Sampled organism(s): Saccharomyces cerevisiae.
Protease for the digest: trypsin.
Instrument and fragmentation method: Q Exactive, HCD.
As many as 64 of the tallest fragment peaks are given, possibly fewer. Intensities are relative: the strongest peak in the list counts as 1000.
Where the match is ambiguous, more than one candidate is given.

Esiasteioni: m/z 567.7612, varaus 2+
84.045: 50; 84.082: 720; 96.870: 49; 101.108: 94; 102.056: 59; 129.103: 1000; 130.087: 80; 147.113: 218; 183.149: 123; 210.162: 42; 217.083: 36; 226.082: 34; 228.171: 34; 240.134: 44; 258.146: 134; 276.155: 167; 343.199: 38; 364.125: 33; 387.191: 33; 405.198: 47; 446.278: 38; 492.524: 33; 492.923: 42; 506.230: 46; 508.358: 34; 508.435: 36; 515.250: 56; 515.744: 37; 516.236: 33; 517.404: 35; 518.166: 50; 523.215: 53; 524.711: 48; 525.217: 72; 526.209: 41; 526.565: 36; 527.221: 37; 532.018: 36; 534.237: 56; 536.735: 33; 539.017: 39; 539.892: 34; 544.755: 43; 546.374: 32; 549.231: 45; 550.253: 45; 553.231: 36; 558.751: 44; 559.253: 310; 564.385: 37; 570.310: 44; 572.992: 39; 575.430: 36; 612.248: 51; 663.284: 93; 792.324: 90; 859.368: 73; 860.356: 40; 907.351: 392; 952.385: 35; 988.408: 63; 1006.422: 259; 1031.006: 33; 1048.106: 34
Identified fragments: 84.045 Imm-E-H2O | 84.082 Imm-K-NH3 | 101.108 a(1) | 102.056 Imm-E | 129.103 y(1)-H2O | 130.087 y(1)-NH3 | 147.113 y(1) | 210.162 b(2)-H2O | 228.171 b(2) | 258.146 y(2)-H2O | 276.155 y(2) | 343.199 b(3) | 387.191 y(3)-H2O | 405.198 y(3) | 516.236 y(4)-H2O | 534.237 y(4) | 558.751 prec-H2O++ | 559.253 prec-NH3++ | 663.284 y(5) | 792.324 y(6) | 859.368 b(7) | 907.351 y(7) | 988.408 b(8) | 1006.422 y(8)
Match: KVDEEEEEK
P(correct): 0.99
PTMs: none; Precursor error: -0.9 ppm